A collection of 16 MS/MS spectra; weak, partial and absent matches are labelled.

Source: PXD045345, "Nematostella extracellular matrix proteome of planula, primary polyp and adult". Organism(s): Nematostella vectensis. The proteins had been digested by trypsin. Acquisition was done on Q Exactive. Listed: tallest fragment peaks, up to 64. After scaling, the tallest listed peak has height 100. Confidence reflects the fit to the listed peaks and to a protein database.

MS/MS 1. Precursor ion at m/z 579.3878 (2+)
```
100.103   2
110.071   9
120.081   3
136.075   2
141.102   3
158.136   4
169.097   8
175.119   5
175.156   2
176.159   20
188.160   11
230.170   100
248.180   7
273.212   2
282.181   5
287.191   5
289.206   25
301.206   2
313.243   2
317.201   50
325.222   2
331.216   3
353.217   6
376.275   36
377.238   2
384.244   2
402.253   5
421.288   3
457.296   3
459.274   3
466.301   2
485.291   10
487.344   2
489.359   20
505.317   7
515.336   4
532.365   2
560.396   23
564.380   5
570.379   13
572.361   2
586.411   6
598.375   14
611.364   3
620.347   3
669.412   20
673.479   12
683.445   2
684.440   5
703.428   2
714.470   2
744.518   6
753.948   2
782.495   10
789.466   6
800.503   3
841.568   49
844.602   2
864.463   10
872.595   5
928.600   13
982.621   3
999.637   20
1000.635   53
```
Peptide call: (tmt)-SPALALK(tmt)
Certainty: 90%
Not ruled out: none found
Interpreted peaks: 376.28 is y1, 489.36 is y2, 560.40 is y3, 673.48 is y4, 744.52 is y5, 841.57 is y6, 421.29 is y6²⁺, 317.20 is b1, 485.29 is b3, 598.38 is b4, 669.41 is b5, 782.50 is b6, 289.21 is a1, 457.30 is a3, 570.38 is prec-H2O²⁺, 141.10 is int(PA-CO), 169.10 is int(PA), 282.18 is int(PAL), 353.22 is int(PALA), 466.30 is int(PALAL), 230.17 is intact tag

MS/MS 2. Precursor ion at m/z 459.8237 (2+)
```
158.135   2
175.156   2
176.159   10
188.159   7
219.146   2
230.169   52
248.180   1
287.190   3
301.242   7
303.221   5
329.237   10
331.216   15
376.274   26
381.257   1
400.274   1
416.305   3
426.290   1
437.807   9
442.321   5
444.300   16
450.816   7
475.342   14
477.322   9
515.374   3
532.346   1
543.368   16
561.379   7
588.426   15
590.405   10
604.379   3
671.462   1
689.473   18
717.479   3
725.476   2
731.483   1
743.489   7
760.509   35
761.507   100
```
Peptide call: no peptide assigned

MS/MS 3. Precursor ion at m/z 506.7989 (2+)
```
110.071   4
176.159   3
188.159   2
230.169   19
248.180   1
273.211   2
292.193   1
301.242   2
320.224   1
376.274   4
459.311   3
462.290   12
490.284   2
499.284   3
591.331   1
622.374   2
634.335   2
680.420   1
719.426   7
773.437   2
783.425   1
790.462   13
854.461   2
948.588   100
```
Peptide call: no peptide assigned

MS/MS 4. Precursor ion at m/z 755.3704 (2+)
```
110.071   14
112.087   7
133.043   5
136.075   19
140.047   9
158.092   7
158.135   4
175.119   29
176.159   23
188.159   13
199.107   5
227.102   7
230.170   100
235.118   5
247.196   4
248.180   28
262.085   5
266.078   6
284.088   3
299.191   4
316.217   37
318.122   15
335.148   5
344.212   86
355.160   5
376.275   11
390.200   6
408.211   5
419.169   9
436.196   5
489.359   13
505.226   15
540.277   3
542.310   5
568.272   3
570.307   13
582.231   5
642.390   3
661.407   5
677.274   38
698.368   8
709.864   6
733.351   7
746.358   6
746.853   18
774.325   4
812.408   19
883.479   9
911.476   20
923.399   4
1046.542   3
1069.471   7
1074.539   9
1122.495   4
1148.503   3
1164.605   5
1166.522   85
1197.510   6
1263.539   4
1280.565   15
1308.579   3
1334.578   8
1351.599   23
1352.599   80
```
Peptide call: (tmt)-NPEQGGVYTC(cam)R
Certainty: 99%
Not ruled out: none found
Interpreted peaks: 175.12 is y1, 335.15 is y2, 436.20 is y3, 1069.47 is y9, 1166.52 is y10, 344.21 is b1, 570.31 is b3, 698.37 is b4, 812.41 is b6, 911.48 is b7, 1074.54 is b8, 158.09 is y1-NH3, 318.12 is y2-NH3, 419.17 is y3-NH3, 582.23 is y4-NH3, 923.40 is y8-NH3, 1148.50 is y10-H2O, 316.22 is a1, 542.31 is a3, 883.48 is a7, 1046.54 is a8, 746.36 is prec-H2O²⁺, 746.85 is prec-NH3²⁺, 199.11 is int(PE-CO), 227.10 is int(PE), 262.09 is int(TC(cam)), 355.16 is int(PEQ), 568.27 is int(PEQGGV), 112.09 is immonium R-NH3, 133.04 is immonium C(cam), 136.08 is immonium Y, 230.17 is intact tag

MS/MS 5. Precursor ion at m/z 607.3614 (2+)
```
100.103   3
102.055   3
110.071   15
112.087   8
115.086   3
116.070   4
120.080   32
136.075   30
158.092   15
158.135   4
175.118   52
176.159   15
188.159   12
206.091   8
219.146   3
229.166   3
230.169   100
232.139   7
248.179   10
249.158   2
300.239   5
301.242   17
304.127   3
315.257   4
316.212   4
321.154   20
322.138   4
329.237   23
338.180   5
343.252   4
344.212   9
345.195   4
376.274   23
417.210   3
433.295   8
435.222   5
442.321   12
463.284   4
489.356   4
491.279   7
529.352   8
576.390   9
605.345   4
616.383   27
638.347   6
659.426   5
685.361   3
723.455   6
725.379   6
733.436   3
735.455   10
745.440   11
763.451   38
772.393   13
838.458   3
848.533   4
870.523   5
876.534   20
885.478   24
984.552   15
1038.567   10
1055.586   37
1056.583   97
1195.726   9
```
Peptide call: (tmt)-VISSFIYR
Certainty: 98%
Not ruled out: none found
Interpreted peaks: 175.12 is y1, 338.18 is y2, 685.36 is y5, 772.39 is y6, 885.48 is y7, 329.24 is b1, 442.32 is b2, 529.35 is b3, 616.38 is b4, 763.45 is b5, 876.53 is b6, 158.09 is y1-NH3, 321.15 is y2-NH3, 745.44 is b5-H2O, 301.24 is a1, 735.46 is a5, 304.13 is int(SSF-H2O), 322.14 is int(SSF), 435.22 is int(ISSF), 112.09 is immonium R-NH3, 120.08 is immonium F, 136.08 is immonium Y, 230.17 is intact tag

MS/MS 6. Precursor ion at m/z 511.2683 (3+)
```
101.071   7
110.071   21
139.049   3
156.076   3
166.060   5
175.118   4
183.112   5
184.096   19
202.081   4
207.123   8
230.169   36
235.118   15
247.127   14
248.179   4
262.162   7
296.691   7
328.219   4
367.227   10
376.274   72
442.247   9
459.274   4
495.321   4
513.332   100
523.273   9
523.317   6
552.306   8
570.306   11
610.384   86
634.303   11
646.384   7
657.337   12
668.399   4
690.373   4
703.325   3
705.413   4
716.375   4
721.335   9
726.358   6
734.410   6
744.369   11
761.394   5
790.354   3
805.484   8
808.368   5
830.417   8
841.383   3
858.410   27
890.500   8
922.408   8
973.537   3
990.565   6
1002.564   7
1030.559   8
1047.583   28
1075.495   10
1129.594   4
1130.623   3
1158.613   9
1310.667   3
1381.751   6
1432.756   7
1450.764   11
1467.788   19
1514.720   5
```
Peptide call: (tmt)-M(ox)EQSSNPHK(tmt)
Certainty: 90%
Not ruled out: none found
Interpreted peaks: 376.27 is y1, 513.33 is y2, 610.38 is y3, 634.30 is b3, 721.34 is b4, 808.37 is b5, 922.41 is b6, 495.32 is y2-H2O, 442.25 is b2-CH4SO, 570.31 is b3-CH4SO, 657.34 is b4-CH4SO, 703.33 is b4-H2O, 744.37 is b5-CH4SO, 790.35 is b5-H2O, 858.41 is b6-CH4SO, 202.08 is int(SN), 207.12 is int(PH-CO), 235.12 is int(PH), 101.07 is immonium Q, 110.07 is immonium H, 230.17 is intact tag

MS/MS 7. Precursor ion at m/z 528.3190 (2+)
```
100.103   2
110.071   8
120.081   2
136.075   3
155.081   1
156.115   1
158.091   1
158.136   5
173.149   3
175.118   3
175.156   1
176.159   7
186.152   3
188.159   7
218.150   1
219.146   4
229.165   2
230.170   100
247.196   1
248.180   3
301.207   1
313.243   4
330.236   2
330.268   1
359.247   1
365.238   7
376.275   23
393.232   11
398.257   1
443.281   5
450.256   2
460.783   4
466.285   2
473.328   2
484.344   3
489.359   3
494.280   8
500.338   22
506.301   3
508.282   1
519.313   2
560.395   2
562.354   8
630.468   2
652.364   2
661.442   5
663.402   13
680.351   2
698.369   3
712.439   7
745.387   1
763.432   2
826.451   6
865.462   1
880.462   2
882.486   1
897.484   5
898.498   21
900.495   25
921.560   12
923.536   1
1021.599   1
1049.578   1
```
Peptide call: unidentified

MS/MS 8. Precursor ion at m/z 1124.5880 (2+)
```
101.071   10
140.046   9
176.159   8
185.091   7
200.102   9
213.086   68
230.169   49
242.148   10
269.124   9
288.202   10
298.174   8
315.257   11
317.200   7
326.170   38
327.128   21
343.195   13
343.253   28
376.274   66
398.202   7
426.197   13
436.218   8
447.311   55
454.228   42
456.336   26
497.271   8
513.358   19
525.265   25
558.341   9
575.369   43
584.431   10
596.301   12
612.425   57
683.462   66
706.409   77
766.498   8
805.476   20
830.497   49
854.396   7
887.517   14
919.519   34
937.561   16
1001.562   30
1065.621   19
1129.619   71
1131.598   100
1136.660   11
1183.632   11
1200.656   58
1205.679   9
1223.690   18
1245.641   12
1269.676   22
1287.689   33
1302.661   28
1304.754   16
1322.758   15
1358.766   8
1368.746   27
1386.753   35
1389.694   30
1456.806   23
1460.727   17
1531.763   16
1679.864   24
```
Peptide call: unassigned

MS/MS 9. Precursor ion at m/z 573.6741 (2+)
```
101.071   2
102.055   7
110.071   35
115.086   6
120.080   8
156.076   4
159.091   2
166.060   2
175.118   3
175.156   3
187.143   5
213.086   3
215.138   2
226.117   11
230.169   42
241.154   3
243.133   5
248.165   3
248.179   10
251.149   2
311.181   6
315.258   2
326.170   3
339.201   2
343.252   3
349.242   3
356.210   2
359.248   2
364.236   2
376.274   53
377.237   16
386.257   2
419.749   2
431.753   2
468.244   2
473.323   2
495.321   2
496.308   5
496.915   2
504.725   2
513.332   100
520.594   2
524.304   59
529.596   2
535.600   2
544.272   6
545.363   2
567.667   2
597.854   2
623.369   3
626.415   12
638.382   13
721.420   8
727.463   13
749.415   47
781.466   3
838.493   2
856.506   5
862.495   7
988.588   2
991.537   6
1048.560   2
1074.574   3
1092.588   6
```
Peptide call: no peptide assigned

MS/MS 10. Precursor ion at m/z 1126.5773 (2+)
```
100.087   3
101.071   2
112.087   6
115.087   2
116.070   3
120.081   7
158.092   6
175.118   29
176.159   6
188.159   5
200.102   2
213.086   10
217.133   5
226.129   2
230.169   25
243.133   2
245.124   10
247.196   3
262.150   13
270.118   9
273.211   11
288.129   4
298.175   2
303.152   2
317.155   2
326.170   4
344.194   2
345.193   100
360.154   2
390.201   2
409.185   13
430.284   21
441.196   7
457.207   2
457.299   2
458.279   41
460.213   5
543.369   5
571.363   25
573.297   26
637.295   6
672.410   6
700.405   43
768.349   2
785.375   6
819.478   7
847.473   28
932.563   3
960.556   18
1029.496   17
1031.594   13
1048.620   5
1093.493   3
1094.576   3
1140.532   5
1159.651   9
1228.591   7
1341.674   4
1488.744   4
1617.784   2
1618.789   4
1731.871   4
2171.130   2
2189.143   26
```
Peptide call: (tmt)-DILEFLAQPFPDIDM(ox)SR
Certainty: 99%
Not ruled out: none found
Interpreted peaks: 175.12 is y1, 262.15 is y2, 409.19 is y3, 637.30 is y5, 1093.49 is y9, 345.19 is b1, 458.28 is b2, 571.36 is b3, 700.41 is b4, 847.47 is b5, 960.56 is b6, 1031.59 is b7, 1159.65 is b8, 158.09 is y1-NH3, 245.12 is y2-NH3, 460.21 is y4-CH4SO, 573.30 is y5-CH4SO, 785.38 is y7-CH4SO, 1029.50 is y9-CH4SO, 1228.59 is y11-CH4SO, 1341.67 is y12-CH4SO, 1488.74 is y13-CH4SO, 1617.78 is y14-CH4SO, 430.28 is a2, 543.37 is a3, 672.41 is a4, 819.48 is a5, 932.56 is a6, 1094.58 is prec-CH4SO²⁺, 200.10 is int(AQ), 213.09 is int(PD), 243.13 is int(LE), 326.17 is int(PDI), 360.15 is int(FPD), 390.20 is int(LEF), 441.20 is int(PDID), 457.21 is int(PFPD), 101.07 is immonium Q, 112.09 is immonium R-NH3, 120.08 is immonium F, 230.17 is intact tag

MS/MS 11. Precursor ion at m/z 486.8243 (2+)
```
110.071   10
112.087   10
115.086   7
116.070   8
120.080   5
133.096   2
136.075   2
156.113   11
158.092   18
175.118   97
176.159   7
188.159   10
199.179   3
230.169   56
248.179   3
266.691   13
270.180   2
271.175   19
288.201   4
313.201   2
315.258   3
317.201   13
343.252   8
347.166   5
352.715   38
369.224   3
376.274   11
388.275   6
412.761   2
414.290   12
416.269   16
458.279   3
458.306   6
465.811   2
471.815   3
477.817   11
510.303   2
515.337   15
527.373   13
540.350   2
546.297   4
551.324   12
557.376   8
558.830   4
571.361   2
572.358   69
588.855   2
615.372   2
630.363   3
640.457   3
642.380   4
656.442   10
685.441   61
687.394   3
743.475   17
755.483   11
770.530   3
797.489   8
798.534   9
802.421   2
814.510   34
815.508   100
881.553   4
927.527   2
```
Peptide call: (tmt)-SVVGLLR
Certainty: 90%
Not ruled out: none found
Interpreted peaks: 175.12 is y1, 288.20 is y2, 458.31 is y4, 557.38 is y5, 656.44 is y6, 317.20 is b1, 416.27 is b2, 515.34 is b3, 572.36 is b4, 685.44 is b5, 158.09 is y1-NH3, 271.18 is y2-NH3, 540.35 is y5-NH3, 388.28 is a2, 477.82 is prec-H2O²⁺, 270.18 is int(VGL), 112.09 is immonium R-NH3, 230.17 is intact tag

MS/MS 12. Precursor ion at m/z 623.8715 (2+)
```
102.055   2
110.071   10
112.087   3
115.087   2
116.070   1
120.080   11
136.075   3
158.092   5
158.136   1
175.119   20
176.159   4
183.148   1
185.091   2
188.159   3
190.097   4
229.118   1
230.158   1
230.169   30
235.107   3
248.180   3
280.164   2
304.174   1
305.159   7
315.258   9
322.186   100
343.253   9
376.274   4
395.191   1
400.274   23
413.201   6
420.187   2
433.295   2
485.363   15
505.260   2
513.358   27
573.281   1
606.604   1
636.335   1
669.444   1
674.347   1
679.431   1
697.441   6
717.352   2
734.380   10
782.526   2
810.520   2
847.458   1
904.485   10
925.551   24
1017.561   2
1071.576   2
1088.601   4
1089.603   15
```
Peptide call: (tmt)-IGIPSIDFR
Certainty: 95%
Not ruled out: none found
Interpreted peaks: 175.12 is y1, 322.19 is y2, 734.38 is y6, 847.46 is y7, 904.49 is y8, 343.25 is b1, 400.27 is b2, 513.36 is b3, 697.44 is b5, 810.52 is b6, 925.55 is b7, 158.09 is y1-NH3, 304.17 is y2-H2O, 305.16 is y2-NH3, 420.19 is y3-NH3, 717.35 is y6-NH3, 679.43 is b5-H2O, 315.26 is a1, 485.36 is a3, 669.44 is a5, 782.53 is a6, 185.09 is int(PS), 229.12 is int(ID), 413.20 is int(PSID), 112.09 is immonium R-NH3, 120.08 is immonium F, 230.17 is intact tag

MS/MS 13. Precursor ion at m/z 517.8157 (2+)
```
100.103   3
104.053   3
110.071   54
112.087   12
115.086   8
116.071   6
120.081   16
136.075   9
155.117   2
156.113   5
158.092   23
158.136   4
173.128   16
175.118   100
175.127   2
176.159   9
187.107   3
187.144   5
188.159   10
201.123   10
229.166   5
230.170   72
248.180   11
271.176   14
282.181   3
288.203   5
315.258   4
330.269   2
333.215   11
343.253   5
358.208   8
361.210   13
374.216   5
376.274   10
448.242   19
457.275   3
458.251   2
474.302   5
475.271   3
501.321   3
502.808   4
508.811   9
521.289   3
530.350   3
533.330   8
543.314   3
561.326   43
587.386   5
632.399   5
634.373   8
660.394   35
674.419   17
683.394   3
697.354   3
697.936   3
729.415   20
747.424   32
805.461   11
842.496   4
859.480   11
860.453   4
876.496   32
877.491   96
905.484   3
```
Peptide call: (tmt)-MSLVSLR
Certainty: 90%
Not ruled out: none found
Interpreted peaks: 175.12 is y1, 288.20 is y2, 474.30 is y4, 587.39 is y5, 674.42 is y6, 361.21 is b1, 448.24 is b2, 561.33 is b3, 660.39 is b4, 747.42 is b5, 158.09 is y1-NH3, 271.18 is y2-NH3, 358.21 is y3-NH3, 457.28 is y4-NH3, 543.31 is b3-H2O, 729.42 is b5-H2O, 842.50 is b6-H2O, 333.22 is a1, 533.33 is a3, 632.40 is a4, 508.81 is prec-H2O²⁺, 173.13 is int(SL-CO), 187.11 is int(VS), 201.12 is int(SL), 104.05 is immonium M, 112.09 is immonium R-NH3, 230.17 is intact tag

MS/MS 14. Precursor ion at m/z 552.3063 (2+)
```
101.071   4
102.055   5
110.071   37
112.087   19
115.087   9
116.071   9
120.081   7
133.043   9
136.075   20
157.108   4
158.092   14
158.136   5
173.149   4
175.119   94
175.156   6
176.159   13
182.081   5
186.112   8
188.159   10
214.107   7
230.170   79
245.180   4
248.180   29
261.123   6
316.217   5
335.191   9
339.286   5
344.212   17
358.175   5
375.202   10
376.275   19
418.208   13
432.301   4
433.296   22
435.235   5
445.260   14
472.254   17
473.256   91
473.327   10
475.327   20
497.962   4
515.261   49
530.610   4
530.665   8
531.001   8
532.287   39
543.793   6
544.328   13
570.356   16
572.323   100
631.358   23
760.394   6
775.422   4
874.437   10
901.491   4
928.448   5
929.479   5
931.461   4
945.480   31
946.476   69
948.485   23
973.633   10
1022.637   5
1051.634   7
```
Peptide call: (tmt)-NEVPPYR
Certainty: 70%
Not ruled out: none found
Interpreted peaks: 175.12 is y1, 435.24 is y3, 532.29 is y4, 631.36 is y5, 760.39 is y6, 344.21 is b1, 473.26 is b2, 572.32 is b3, 929.48 is b6, 157.11 is y1-H2O, 158.09 is y1-NH3, 418.21 is y3-NH3, 515.26 is y4-NH3, 316.22 is a1, 445.26 is a2, 544.33 is a3, 901.49 is a6, 543.79 is prec-NH3²⁺, 261.12 is int(PY), 358.18 is int(PPY), 102.06 is immonium E, 112.09 is immonium R-NH3, 136.08 is immonium Y, 230.17 is intact tag

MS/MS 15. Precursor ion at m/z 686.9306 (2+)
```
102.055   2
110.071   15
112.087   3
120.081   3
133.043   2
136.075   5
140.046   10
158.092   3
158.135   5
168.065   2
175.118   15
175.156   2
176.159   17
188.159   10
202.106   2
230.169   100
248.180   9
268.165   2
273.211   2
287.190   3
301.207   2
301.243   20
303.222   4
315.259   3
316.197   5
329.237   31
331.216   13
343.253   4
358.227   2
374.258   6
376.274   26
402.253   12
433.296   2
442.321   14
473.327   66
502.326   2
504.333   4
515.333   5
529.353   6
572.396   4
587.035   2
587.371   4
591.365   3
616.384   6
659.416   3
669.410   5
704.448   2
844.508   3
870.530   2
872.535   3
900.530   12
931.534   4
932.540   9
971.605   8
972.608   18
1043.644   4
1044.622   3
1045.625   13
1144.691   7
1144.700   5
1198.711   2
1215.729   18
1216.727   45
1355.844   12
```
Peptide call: (tmt)-VLSSANVPK(tmt)
Certainty: 90%
Not ruled out: none found
Interpreted peaks: 376.27 is y1, 473.33 is y2, 572.40 is y3, 844.51 is y6, 931.53 is y7, 1044.62 is y8, 329.24 is b1, 442.32 is b2, 529.35 is b3, 616.38 is b4, 900.53 is b7, 669.41 is b5-H2O, 301.24 is a1, 872.54 is a7, 230.17 is intact tag

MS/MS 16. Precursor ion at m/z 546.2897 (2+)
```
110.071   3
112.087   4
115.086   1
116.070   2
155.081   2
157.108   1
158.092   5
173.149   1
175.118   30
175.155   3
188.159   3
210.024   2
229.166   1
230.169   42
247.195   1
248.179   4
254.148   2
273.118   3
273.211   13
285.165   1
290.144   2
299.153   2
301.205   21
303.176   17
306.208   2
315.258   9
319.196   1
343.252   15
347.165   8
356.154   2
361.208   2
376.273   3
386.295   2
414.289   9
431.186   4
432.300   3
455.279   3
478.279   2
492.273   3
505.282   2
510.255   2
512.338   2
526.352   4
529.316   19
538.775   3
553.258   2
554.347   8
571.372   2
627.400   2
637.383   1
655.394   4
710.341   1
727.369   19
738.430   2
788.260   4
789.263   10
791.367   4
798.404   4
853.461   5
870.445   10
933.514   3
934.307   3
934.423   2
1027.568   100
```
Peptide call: (tmt)-APGVTM(ox)DR
Certainty: 90%
Not ruled out: none found
Interpreted peaks: 175.12 is y1, 290.14 is y2, 791.37 is y7, 301.21 is b1, 455.28 is b3, 554.35 is b4, 655.39 is b5, 157.11 is y1-H2O, 158.09 is y1-NH3, 273.12 is y2-NH3, 727.37 is y7-CH4SO, 637.38 is b5-H2O, 738.43 is b6-CH4SO, 853.46 is b7-CH4SO, 273.21 is a1, 526.35 is a4, 627.40 is a5, 254.15 is int(PGV), 112.09 is immonium R-NH3, 230.17 is intact tag